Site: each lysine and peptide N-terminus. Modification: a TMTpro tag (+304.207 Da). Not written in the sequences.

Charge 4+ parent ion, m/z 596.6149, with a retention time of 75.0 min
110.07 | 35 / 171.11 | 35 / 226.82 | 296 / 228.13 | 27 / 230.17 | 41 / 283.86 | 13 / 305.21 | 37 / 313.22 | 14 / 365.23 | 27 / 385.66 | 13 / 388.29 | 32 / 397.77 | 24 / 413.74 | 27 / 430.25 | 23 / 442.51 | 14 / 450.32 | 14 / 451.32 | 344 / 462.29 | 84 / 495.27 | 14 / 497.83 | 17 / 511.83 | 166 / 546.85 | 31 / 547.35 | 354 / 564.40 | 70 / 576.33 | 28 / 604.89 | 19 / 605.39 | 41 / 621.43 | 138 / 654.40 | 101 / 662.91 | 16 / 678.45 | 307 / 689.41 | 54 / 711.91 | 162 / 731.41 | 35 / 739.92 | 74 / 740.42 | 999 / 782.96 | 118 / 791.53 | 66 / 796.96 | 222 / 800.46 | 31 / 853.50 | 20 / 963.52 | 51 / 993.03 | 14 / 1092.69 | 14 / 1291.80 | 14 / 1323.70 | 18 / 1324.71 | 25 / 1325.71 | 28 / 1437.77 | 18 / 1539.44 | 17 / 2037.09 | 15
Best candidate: GKEVAVDDGILGGLK (very strong, 99%)
PTMs: only the fixed ones; Monoisotopic mass: 2382.4304 Da; Measured neutral mass: 2382.430 Da
Matched peaks:
- 451.32: y1
- 564.40: y2
- 621.43: y3
- 678.45: y4
- 791.53: y5
- 397.77: b2^2+
- 462.29: b3^2+
- 511.83: b4^2+
- 547.35: b5^2+
- 654.40: b7^2+
- 711.91: b8^2+
- 740.42: b9^2+
- 796.96: b10^2+
- 853.50: b11^2+
- 731.41: b9-H2O^2+
- 171.11: internal-VA
- 228.13: internal-LGG
- 305.21: cleaved tag
Probably co-isolated: AEAIHYIGDLVQR (3+, m/z 597.00): b3 576.33, b4 689.41, y7 800.46, y8 963.52

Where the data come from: Proteins were cut into peptides with trypsin. The spectra were recorded on Orbitrap Fusion Lumos.